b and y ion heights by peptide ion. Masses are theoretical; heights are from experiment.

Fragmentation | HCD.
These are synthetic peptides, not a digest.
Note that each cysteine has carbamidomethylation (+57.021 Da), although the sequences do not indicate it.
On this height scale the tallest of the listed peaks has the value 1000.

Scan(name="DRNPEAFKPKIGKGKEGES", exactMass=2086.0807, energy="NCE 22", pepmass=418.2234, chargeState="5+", mzs=np.array([106.050,193.593,242.119,272.135,275.129,306.640,342.159,367.688,377.212,386.178,395.212,396.198,419.910,452.740,468.933,492.612,494.612,516.788,535.626,556.318,565.314,567.977,606.273,612.274,629.362,702.896,791.389,904.473]), intensities=np.array([45,2,7,50,4,44,6,3,11,588,3,10,15,12,115,1000,8,4,72,18,108,14,10,17,41,5,4,2]), label=["y1","b3²⁺","b4²⁺","b2","y5²⁺","b5²⁺","b6²⁺","y7²⁺","y11³⁺","b3","b10³⁺","y8²⁺","y12³⁺","y9²⁺","y13³⁺","y14³⁺","b13³⁺","y10²⁺","y15³⁺","b15³⁺","y11²⁺","y16³⁺","y6","b5","y12²⁺","y13²⁺","y8","y9"])

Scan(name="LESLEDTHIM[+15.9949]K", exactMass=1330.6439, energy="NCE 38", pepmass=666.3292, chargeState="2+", mzs=np.array([147.113,243.134,294.148,323.173,330.166,407.232,443.250,501.750,544.291,645.339,760.366,889.408,925.426,1002.492,1089.525,1218.567]), intensities=np.array([119,1000,375,14,398,195,14,24,190,222,187,225,87,57,201,23]), label=["y1","b2","y2","y5²⁺","b3","y3","b4","y8²⁺","y4","y5","y6","y7","b8","y8","y9","y10"])

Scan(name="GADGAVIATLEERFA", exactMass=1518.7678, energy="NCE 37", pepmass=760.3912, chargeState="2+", mzs=np.array([129.066,237.123,244.093,301.114,393.224,471.220,522.267,584.304,651.310,764.394,865.441,936.479,1049.563,1148.631]), intensities=np.array([183,47,192,129,144,157,278,26,153,169,453,880,1000,110]), label=["b2","y2","b3","b4","y3","b6","y4","b7","y5","y6","y7","y8","y9","y10"])

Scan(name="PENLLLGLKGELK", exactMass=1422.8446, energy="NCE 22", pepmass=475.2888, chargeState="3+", mzs=np.array([147.113,227.103,260.197,287.682,341.146,344.224,372.734,429.276,446.261,454.230,485.818,518.313,542.360,567.314,574.356,582.835,599.382,639.377,663.903,680.398,687.440,737.419,744.461,850.503,857.545,970.630]), intensities=np.array([135,220,646,36,71,25,81,82,116,147,96,25,93,176,100,1000,971,63,733,78,27,49,178,48,102,17]), label=["y1","b2","y2","y5²⁺","b3","y6²⁺","y7²⁺","y8²⁺","y4","b4","y9²⁺","b10²⁺","y10²⁺","b5","y5","b11²⁺","y11²⁺","b12²⁺","y12²⁺","b6","y6","b7","y7","b8","y8","y9"])